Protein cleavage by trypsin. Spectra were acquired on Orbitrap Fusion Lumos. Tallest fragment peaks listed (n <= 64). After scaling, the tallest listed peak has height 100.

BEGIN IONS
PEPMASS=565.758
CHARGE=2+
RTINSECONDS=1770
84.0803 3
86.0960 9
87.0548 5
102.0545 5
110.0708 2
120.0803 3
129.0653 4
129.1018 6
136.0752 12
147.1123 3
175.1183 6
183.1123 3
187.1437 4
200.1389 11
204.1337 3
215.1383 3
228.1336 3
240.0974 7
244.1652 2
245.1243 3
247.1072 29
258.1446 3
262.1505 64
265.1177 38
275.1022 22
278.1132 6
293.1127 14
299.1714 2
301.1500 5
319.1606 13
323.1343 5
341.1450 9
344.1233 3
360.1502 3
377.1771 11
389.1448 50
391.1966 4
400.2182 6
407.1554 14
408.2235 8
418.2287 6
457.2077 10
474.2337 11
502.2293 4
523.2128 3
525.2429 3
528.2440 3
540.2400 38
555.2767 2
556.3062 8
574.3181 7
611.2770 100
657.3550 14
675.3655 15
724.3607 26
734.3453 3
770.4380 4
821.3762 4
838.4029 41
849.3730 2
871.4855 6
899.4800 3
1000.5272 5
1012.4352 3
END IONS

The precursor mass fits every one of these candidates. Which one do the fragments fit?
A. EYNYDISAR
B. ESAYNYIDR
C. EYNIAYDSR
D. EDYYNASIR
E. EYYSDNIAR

The answer is C, EYNIAYDSR. Matched b and y fragment ions: 5 for A, 1 for B, 9 for C, 1 for D and 3 for E.

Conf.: firm, 99%
Assigned peaks: 175.1183 is y1, 262.1505 is y2, 377.1771 is y3, 540.2400 is y4, 611.2770 is y5, 724.3607 is y6, 838.4029 is y7, 293.1127 is b2, 407.1554 is b3, 245.1243 is y2-NH3, 360.1502 is y3-NH3, 523.2128 is y4-NH3, 821.3762 is y7-NH3, 275.1022 is b2-H2O, 389.1448 is b3-H2O, 502.2293 is b4-H2O, 102.0545 is a1, 265.1177 is a2, 200.1389 is int. NI-CO, 228.1336 is int. NI, 278.1132 is int. YN, 299.1714 is int. NIA, 391.1966 is int. YNI, 86.0960 is immonium L/I, 87.0548 is immonium N, 136.0752 is immonium Y